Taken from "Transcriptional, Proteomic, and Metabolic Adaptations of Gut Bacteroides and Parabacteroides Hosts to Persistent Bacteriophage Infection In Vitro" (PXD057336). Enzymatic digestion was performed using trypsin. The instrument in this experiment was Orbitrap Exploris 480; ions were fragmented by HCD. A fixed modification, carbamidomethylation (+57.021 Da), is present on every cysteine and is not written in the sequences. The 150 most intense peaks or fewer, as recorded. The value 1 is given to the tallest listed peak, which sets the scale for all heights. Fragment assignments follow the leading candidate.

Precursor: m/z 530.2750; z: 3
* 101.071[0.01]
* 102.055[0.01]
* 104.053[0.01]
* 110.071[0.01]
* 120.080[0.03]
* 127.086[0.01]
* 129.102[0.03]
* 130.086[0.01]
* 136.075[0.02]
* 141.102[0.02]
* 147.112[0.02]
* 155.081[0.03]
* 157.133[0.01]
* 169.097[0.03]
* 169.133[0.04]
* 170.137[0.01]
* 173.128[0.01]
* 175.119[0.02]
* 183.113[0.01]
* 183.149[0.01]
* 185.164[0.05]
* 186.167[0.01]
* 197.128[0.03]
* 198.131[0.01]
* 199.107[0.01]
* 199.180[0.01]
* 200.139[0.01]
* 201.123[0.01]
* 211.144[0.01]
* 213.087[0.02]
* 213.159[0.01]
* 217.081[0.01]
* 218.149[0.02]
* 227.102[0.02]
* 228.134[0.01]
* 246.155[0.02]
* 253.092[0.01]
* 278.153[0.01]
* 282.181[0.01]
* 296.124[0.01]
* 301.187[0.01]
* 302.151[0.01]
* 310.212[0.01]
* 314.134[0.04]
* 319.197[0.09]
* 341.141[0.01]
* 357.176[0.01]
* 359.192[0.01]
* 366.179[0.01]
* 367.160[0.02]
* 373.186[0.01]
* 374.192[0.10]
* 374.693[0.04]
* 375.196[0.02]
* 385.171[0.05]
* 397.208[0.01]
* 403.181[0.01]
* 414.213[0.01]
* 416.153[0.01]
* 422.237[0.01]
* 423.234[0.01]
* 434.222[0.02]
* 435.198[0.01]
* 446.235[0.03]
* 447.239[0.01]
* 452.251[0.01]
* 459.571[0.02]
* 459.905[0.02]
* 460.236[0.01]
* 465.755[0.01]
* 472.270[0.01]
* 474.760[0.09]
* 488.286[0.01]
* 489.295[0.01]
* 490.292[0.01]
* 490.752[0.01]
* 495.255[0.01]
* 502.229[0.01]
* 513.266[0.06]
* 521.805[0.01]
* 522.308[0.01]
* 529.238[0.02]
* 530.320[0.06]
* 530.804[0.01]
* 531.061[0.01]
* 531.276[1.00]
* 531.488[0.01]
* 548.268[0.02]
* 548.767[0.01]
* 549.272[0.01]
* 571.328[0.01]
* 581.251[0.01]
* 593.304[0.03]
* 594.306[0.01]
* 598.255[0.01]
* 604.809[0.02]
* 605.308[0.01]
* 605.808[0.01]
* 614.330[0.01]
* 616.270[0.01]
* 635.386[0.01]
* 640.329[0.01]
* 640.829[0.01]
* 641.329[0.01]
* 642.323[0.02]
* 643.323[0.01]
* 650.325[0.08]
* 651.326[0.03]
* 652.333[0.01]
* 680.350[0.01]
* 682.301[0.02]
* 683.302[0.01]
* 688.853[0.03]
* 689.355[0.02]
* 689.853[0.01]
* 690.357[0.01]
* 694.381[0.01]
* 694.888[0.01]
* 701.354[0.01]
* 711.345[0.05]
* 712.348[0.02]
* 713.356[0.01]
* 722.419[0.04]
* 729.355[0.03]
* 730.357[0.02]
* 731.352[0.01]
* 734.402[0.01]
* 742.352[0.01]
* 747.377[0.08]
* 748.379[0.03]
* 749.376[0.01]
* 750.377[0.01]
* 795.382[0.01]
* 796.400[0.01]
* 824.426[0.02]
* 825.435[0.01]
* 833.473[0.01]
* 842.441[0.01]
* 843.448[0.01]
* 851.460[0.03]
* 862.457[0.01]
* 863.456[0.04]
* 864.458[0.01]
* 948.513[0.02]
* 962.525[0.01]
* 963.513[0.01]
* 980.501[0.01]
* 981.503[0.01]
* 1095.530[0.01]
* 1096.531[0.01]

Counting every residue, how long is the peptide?
14 residues in total.

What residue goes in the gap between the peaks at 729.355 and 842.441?
Peak-to-peak difference 113.086; matches leucine or isoleucine (L/I), residue mass 113.084.

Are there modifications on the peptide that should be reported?
No.

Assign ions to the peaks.
175.119 y_1 +R
246.155 y_2 +A
446.235 y_4 +AE
593.304 y_5 +F
650.325 y_6 +G
747.377 y_7 +P
374.192 y_7++
414.213 b_3 +IYH
642.323 b_5 +DL
729.355 b_6 +S
842.441 b_7 +I
711.345 b_6-H2O
824.426 b_7-H2O
614.330 a_5
302.151 PGF internal
366.179 HDL internal
373.186 PGFA internal
416.153 YHD internal
502.229 PGFAE internal
529.238 YHDL internal
102.055 Imm-E
110.071 Imm-H
120.080 Imm-F
136.075 Imm-Y
374.693 y_7++ isotope
375.196 y_7++ 2nd isotope
447.239 y_4 isotope
594.306 y_5 isotope
643.323 b_5 isotope
651.326 y_6 isotope
652.333 y_6 2nd isotope
712.348 b_6-H2O isotope
713.356 b_6-H2O 2nd isotope
730.357 b_6 isotope
748.379 y_7 isotope
749.376 y_7 2nd isotope
825.435 b_7-H2O isotope
843.448 b_7 isotope

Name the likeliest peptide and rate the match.
IYHDLSIPGFAEAR (confidence 0.99)

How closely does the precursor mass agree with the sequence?
Taking 530.2755 as the calculated m/z, the error equals -0.9 ppm.